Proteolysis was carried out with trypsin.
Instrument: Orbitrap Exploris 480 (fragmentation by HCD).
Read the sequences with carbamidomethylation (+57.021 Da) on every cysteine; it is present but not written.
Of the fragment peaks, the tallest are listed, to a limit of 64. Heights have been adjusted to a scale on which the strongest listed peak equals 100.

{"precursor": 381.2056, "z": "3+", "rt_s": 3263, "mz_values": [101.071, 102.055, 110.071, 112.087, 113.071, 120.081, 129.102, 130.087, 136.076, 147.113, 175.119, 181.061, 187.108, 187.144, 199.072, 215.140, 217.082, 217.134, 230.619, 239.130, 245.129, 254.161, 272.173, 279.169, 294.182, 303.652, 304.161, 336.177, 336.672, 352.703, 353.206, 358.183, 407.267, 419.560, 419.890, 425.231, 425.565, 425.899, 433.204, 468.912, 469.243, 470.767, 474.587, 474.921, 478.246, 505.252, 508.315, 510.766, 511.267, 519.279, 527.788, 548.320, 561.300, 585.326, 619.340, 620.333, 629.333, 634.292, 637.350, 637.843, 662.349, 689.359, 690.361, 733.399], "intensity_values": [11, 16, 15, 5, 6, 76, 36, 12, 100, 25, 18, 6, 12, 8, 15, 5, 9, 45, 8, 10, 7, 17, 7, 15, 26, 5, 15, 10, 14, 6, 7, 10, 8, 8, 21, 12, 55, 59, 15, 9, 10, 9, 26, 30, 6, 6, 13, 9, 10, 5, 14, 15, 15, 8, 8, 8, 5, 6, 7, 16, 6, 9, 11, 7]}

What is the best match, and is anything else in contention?
SNRFETLFK 0.99

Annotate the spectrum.
102.055 → immonium E
112.087 → immonium R-NH3
120.081 → immonium F
129.102 → y(1)-H2O
130.087 → y(1)-NH3
147.113 → y(1)
294.182 → y(2)
358.183 → b(3)
407.267 → y(3)
470.767 → y(7)^2
505.252 → b(4)
508.315 → y(4)
519.279 → y(8)-NH3^2
527.788 → y(8)^2
619.340 → y(5)-H2O
620.333 → y(5)-NH3
634.292 → b(5)
637.350 → y(5)